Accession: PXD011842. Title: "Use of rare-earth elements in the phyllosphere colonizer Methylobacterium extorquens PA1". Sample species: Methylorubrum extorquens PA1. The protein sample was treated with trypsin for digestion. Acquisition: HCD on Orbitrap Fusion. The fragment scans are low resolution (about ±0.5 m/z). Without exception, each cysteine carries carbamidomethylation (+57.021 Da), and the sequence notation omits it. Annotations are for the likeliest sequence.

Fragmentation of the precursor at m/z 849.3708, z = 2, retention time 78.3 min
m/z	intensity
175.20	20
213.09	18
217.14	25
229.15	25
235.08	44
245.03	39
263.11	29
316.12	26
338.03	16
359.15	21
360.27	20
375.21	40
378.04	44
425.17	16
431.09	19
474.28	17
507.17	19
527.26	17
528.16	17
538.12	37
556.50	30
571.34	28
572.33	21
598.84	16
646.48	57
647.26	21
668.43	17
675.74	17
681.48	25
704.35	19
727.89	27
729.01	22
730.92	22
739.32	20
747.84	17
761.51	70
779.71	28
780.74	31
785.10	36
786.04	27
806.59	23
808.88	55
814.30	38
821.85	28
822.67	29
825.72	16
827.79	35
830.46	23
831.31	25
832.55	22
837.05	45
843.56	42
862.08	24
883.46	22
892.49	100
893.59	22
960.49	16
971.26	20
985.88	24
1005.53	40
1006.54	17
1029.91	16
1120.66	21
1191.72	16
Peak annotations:
175.20 y1 +R
375.21 y3 +TV
474.28 y4 +V
646.48 y6 +GD
761.51 y7 +D
892.49 y8 +M
1005.53 y9 +L
1120.66 y10 +D
1191.72 y11 +A
263.11 b2 +DF
378.04 b3 +D
507.17 b4 +E
571.34 y5-H2O
245.03 b2-H2O
235.08 a2
893.59 y8 M+1
1006.54 y9 M+1
Ranking:
1) DFDEADLMDGDVTVR: confident
PTMs: none
Monoisotopic mass: 1696.7250 Da
Share of listed intensity explained: 35%
Backbone bonds with an ion: 11 of 14
Precursor neutral mass: 1696.727 Da